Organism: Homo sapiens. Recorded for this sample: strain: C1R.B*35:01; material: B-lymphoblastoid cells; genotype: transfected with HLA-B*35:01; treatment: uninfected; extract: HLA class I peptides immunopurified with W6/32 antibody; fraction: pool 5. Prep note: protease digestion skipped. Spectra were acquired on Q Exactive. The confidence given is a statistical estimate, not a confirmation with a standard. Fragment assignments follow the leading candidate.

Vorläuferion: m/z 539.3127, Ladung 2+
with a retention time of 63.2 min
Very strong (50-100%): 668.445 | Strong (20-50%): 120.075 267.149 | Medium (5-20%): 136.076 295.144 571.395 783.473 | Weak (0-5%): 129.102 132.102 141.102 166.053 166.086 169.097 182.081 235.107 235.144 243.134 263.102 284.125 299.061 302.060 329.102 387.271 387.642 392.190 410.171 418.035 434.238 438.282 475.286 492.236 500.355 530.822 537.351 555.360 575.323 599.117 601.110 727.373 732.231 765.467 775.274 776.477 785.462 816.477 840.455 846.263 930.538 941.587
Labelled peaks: y1 +L at 132.102; y3 +RV at 387.271; y4 +I at 500.355; y5 +A at 571.395; y6 +P at 668.445; y7 +D at 783.473; y8 +F at 930.538; b2 +FF at 295.144; b3 +D at 410.171; y7-H2O at 765.467; a2 at 267.149; PA-CO internal at 141.102; PA internal at 169.097; FD-CO internal at 235.107; FD internal at 263.102; DPA internal at 284.125; PAIR internal at 438.282; PAIRV internal at 537.351
Hits:
1) FFDPAIRVL	0.99
Formula: C53H80N12O12
Precursor error: +8.3 ppm
Bonds covered: 7 of 8
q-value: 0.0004
Organism: Homo sapiens
Residues the ladder does not order: R7-V8